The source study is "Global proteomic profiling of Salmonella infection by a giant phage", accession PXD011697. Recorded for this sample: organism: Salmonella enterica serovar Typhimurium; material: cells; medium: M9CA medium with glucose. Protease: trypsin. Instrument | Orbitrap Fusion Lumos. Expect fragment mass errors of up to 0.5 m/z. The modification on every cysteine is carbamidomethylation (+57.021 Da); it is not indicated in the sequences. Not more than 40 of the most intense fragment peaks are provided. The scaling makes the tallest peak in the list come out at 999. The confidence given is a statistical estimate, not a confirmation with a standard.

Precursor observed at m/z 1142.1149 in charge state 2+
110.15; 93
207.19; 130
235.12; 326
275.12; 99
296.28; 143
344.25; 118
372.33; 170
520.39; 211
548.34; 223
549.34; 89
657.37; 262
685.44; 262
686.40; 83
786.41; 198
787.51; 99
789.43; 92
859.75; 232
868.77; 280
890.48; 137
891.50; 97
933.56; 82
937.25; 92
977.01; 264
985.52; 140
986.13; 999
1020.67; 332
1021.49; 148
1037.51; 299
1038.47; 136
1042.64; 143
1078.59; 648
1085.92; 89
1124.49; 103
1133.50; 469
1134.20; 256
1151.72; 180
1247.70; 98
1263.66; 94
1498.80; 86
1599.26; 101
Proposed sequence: LSLPHHTAYIIFTSGSTGRPK
Conf.: 99%
Modified residues: none
Chemical formula: C104H163N29O29
Precursor error: -0.8 ppm
Intensity explained: 43%
Backbone bonds with an ion: 10 of 20
Order taken from the database: S2-L3, A8-Y9, S14-K21
Identified fragments:
m/z 110.15: H immonium
m/z 296.28: b3-H2O
m/z 520.39: a5
m/z 548.34: b5
m/z 549.34: b5 isotope
m/z 657.37: a6
m/z 685.44: b6
m/z 686.40: b6 isotope
m/z 786.41: b7
m/z 787.51: b7 isotope
m/z 789.43: y8
m/z 868.77: y16++
m/z 890.48: y9
m/z 891.50: y9 isotope
m/z 937.25: y17++
m/z 985.52: y18++
m/z 1020.67: b9 or b19++
m/z 1037.51: y10
m/z 1038.47: y10 isotope
m/z 1085.92: y20++
m/z 1263.66: y12